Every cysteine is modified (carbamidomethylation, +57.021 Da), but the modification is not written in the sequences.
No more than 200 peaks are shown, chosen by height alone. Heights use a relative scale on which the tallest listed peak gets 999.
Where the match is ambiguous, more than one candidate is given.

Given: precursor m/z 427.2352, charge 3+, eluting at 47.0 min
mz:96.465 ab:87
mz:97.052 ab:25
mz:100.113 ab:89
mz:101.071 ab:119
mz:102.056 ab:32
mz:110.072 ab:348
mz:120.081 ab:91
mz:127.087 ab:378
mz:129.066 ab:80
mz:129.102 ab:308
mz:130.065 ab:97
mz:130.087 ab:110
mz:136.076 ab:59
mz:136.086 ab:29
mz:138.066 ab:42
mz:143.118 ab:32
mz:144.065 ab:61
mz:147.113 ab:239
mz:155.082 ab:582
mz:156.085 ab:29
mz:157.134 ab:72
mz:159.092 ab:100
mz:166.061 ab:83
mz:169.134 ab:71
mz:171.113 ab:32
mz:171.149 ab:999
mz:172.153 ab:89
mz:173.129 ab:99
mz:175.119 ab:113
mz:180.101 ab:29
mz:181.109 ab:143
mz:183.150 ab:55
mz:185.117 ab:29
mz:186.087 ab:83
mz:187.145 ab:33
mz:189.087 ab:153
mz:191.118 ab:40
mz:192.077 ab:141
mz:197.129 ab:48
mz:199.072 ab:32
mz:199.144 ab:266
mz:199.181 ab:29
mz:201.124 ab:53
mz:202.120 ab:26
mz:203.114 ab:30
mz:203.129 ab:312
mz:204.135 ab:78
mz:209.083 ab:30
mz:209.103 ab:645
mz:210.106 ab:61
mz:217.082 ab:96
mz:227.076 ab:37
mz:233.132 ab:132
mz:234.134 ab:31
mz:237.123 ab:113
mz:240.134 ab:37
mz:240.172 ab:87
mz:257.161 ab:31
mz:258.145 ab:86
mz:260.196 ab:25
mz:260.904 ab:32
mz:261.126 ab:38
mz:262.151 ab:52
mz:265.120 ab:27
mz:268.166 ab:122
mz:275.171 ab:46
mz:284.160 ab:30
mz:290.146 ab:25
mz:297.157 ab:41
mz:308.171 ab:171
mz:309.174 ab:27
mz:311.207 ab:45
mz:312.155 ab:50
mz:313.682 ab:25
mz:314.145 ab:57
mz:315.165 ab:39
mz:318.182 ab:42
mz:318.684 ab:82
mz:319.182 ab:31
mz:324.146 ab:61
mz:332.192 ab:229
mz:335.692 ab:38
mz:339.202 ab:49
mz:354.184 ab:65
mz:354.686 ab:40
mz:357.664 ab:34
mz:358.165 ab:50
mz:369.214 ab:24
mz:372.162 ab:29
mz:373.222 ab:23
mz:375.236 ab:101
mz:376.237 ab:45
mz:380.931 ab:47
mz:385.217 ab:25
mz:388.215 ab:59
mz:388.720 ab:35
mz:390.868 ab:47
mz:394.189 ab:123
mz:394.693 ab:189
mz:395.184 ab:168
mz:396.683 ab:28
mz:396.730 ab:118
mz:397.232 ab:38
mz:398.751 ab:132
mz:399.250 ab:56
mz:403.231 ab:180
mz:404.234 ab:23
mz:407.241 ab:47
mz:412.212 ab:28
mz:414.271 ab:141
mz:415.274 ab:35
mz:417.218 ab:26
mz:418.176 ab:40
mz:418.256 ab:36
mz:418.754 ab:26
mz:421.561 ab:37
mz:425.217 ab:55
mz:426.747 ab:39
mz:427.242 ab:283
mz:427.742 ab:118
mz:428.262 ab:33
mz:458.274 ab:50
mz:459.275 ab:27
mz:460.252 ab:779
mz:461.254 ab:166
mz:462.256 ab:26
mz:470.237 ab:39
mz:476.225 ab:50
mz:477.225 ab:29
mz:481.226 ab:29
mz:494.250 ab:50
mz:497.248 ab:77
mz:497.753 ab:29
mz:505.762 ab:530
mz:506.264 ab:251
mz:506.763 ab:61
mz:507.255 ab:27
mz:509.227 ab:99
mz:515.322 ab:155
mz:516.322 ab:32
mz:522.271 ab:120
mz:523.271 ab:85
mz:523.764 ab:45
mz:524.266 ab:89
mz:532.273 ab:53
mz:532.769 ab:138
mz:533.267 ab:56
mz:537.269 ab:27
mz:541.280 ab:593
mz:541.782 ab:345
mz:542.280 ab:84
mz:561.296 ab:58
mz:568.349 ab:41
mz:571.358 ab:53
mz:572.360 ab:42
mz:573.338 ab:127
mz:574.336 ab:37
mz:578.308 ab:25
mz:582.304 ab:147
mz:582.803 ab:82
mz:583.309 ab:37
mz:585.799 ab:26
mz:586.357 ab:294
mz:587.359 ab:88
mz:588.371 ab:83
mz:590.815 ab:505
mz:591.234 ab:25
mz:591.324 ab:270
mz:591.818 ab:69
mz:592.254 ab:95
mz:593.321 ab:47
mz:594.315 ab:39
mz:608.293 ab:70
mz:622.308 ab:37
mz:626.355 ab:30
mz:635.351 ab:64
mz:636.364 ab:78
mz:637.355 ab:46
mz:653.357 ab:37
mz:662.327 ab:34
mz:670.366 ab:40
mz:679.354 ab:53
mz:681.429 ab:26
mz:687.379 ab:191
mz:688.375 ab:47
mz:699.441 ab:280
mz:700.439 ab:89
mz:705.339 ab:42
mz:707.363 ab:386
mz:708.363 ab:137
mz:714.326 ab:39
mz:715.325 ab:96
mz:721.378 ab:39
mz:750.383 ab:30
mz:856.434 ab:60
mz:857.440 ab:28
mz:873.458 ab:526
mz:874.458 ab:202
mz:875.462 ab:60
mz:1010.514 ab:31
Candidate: VVAHWNIGAGQK (confidence 0.99)
Chemical formula: C58H90N18O15 | Calculated monoisotopic mass: 1278.6833 Da | Precursor mass error: +0.4 ppm | Explained intensity: 53% | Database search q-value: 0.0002 | From protein: Lam-3 (WBGene00109058, A0A2A6BM23) | Species: Pristionchus pacificus | Neutral mass: 1278.684 Da
Fragment ions:
- 171.149: a2+
- 460.252: y5+
- 209.103: int AH
- 541.280: y10++
- 505.762: y9++
- 873.458: y8+
- 590.815: y11++
- 707.363: b6+
- 110.072: imm H
- 541.782: y10++ M+1
- 129.102: y1-H2O+
- 199.144: b2+
- 506.264: y9++ M+1
- 147.113: y1+
- 332.192: y3+
- 874.458: y8+ M+1
- 687.379: y7+
- 403.231: y4+
- 308.171: int VAH
- 395.184: int AHW
- 461.254: y5+ M+1
- 582.304: y11-NH3++
- 181.109: int AH-CO
- 532.769: y10-NH3++
- 708.363: b6+ M+1
- 573.338: y6+
- 101.071: imm Q
- 130.087: y1-NH3+
- 159.092: imm W
- 509.227: int AHWN
- 172.153: a2+ M+1
- 258.145: y2-NH3+
- 542.280: y10++ M+2
- 186.087: int GQ
- 582.803: y11-NH3++ M+1
- 129.066: int GA
- 497.248: y9-NH3++
- 354.184: b6++
- 324.146: int HW
- 506.763: y9++ M+2
- 210.106: int AH M+1
- 875.462: y8+ M+2
- 856.434: y8-NH3+
- 314.145: int GAGQ
- 533.267: y10-NH3++ M+1
- 494.250: int VAHW
- 407.241: b4+
- 593.321: b5+
- 275.171: y2+
- 354.686: b6++ M+1
- 315.165: y3-NH3+
- 574.336: y6+ M+1
- 583.309: y11-NH3++ M+2
- 421.561: prec-NH3+++
- 171.113: int VA
- 143.118: int VA-CO
- 257.161: y2-H2O+
- 1010.514: y9+
- 497.753: y9-NH3++ M+1
- 857.440: y8-NH3+ M+1
- 309.174: int VAH M+1
- 202.120: y4++
- 462.256: y5+ M+2
- 385.217: y4-H2O+
- 404.234: y4+ M+1
Probable second peptide in the scan: GPLATPIGK [z=2] - b2+ 155.082, y2+ 204.135, b3+ 268.166, b4+ 339.202, y4+ 414.271, y5+ 515.322, y6+ 586.357, y7+ 699.441

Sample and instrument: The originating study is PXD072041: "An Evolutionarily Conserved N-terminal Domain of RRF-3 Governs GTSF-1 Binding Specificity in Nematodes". Species in the dataset: Caenorhabditis briggsae and Pristionchus pacificus. The study tests whether the nematode GTSF-1 binds the RNA-dependent RNA polymerase RRF-3, rather than PIWI, across nematode species, and maps the binding domain. Immunoprecipitation with mass spectrometry of GTSF-1 from gravid adult lysates of C. briggsae and P. pacificus was compared with rabbit IgG control pull-downs or gtsf-1 deletion animals, with 4 biological replicates. Conditions of this sample: material: whole animals (gravid adults); genotype: wild type; treatment: IgG control (rabbit IgG); time: adult; extract: immunoprecipitation. The digestion used trypsin. Fragmentation was carried out by HCD, with Q Exactive Plus as the instrument.